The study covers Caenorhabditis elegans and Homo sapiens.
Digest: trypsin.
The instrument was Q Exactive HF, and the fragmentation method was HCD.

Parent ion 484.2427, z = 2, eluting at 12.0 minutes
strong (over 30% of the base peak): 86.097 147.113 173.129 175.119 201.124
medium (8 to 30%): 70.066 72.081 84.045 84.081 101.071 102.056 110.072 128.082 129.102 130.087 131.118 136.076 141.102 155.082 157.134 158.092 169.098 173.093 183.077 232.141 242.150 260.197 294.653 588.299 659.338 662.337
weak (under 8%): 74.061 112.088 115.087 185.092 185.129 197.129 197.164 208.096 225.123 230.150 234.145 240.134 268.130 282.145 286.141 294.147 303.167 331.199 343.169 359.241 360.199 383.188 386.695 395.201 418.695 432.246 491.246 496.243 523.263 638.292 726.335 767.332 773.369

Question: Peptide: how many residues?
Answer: 8 residues in total.

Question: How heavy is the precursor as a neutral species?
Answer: 966.471 Da, from (m/z − 1.00728) × 2.

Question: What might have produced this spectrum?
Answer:
* IQTETTM(ox)K, 0.99

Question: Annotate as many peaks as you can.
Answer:
74.06  immonium T
84.05  immonium E-H2O
84.08  immonium K-NH3
86.10  immonium L/I
101.07  immonium Q
102.06  immonium E
129.10  y1-H2O
130.09  y1-NH3
147.11  y1
225.12  b2-NH3
230.15  y2-CH4SO
242.15  b2
294.15  y2
331.20  y3-CH4SO
395.20  y3
418.70  y7-H2O 2+
432.25  y4-CH4SO
496.24  y4
662.34  y6-CH4SO
726.34  y6

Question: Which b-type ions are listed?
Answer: b2.

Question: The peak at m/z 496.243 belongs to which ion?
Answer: It is y4 at m/z 496.243: the last 4 residues (TTMK), charge 1+.

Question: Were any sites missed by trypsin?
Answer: No missed cleavages.

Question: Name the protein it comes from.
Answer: Ubiquitin carboxyl-terminal hydrolase 14 (usp-14, Q17361, Caenorhabditis elegans), residues 220 to 227.